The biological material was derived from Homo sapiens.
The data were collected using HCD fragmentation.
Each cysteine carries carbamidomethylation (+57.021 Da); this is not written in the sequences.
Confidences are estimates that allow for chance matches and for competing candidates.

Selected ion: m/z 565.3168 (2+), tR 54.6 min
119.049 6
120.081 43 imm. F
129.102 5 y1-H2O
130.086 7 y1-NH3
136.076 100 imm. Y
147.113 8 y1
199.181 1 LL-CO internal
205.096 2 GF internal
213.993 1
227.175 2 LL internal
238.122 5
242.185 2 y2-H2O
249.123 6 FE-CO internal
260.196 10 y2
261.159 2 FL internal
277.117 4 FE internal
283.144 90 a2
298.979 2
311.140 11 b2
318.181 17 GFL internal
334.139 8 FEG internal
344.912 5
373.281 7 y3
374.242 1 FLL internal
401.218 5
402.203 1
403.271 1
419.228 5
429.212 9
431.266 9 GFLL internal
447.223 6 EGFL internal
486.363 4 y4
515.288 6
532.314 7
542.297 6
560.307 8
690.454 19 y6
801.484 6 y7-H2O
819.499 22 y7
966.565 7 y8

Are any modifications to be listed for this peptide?
No modifications to list.

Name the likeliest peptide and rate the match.
YFEGFLLIK (prob. 0.99)

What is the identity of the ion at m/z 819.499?
Identity of m/z 819.499: y7 - the last 7 residues (EGFLLIK), charge 1+.

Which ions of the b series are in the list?
b2.